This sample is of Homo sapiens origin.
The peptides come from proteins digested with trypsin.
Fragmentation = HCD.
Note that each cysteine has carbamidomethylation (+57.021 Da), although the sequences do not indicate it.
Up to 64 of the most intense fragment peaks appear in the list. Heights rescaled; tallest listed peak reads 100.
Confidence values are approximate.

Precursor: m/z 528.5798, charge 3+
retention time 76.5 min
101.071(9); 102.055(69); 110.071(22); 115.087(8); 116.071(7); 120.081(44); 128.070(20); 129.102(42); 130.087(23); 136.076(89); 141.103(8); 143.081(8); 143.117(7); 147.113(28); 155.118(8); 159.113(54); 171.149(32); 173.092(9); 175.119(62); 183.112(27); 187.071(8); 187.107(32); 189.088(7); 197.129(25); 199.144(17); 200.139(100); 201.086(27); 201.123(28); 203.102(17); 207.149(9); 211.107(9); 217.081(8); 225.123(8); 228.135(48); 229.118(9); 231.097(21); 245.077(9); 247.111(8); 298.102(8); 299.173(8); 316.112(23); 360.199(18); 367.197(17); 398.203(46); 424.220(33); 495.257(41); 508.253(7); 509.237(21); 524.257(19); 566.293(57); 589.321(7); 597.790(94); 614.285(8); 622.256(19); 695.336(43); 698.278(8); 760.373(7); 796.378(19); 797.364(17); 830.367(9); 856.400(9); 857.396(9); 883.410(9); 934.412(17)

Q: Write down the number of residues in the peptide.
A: It contains 16 residues.

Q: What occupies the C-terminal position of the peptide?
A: K, that is, lysine.

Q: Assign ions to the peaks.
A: {"200.139": "a2+", "136.076": "Y immonium", "102.055": "E immonium", "566.293": "y6+", "228.135": "b2+", "695.336": "y7+", "129.102": "y1-H2O+", "495.257": "y5+", "424.220": "y4+", "147.113": "y1+", "316.112": "internal-AED", "130.087": "y1-NH3+", "796.378": "y8+", "367.197": "y3+", "211.107": "b2-NH3+", "883.410": "y9+", "614.285": "b6+", "298.102": "internal-AED-H2O", "299.173": "b3+"}

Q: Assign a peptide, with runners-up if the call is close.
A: {"NLAEDASSTEAAGGYK": "99%"}

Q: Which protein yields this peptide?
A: Rho guanine nucleotide exchange factor 11 (ARHGEF11, O15085), residues 1306 to 1321.